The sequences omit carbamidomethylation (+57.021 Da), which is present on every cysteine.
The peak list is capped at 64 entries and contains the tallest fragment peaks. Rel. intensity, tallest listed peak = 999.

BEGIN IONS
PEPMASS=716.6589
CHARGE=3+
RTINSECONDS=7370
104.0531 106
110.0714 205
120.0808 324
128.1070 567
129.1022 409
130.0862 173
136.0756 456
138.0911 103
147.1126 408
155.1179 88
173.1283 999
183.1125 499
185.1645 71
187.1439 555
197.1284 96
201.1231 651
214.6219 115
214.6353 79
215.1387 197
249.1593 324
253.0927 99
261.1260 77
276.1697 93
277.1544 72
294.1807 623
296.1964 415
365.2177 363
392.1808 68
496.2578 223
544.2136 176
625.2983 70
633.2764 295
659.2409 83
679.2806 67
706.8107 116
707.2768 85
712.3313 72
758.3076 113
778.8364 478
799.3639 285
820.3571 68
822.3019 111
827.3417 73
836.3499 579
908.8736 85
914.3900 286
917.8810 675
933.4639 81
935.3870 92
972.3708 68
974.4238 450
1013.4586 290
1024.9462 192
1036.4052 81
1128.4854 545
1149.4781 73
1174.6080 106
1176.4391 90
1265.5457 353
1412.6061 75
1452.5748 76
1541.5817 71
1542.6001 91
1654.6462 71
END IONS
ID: VTLYDGSFHDVDSSEMAFK
Assignment confidence: very high
Formula: C95H138N22O33S
Monoisotopic mass: 2146.9517 Da
Mass error: +1.5 ppm
Matched intensity: 80%
Backbone bonds with an ion: 17 of 18
Observed mass: 2146.955 Da
Stretches of unproven order: G6-S7
Assigned peaks:
104.0531 → Imm-M
110.0714 → Imm-H
120.0808 → Imm-F
129.1022 → y_1-18
130.0862 → y_1-17
136.0756 → Imm-Y
147.1126 → y_1
173.1283 → a_2
183.1125 → y_3^2
187.1439 → int(TL-28)
197.1284 → int(TL-18)
201.1231 → b_2
215.1387 → int(TL)
253.0927 → int(HD)
276.1697 → y_2-18
277.1544 → y_2-17
294.1807 → y_2
296.1964 → b_3-18
365.2177 → y_3
392.1808 → int(LYD)
496.2578 → y_4
625.2983 → y_5
633.2764 → y_11^2
706.8107 → y_12^2
712.3313 → y_6
778.8364 → y_14^2
799.3639 → y_7
827.3417 → y_15-18^2
836.3499 → y_15^2
908.8736 → y_16-18^2
914.3900 → y_8
917.8810 → y_16^2
974.4238 → y_17^2
1013.4586 → y_9
1024.9462 → y_18^2
1128.4854 → y_10
1265.5457 → y_11
1412.6061 → y_12

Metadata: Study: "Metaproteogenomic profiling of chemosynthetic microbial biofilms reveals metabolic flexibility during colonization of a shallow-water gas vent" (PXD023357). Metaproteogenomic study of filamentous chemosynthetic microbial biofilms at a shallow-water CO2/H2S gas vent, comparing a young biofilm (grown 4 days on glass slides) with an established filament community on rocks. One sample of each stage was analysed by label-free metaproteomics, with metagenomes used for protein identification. Sample details: organism: microbial mat metagenome (Epsilon- and Gammaproteobacteria); material: filamentous microbial biofilm; setting: shallow-water marine gas vent, about 3 m depth; extract: total protein, Laemmli buffer and urea, in-gel trypsin digest; method: label-free nanoLC-MS/MS, C18, Q Exactive HF, data-dependent acquisition. The peptides result from digestion with trypsin.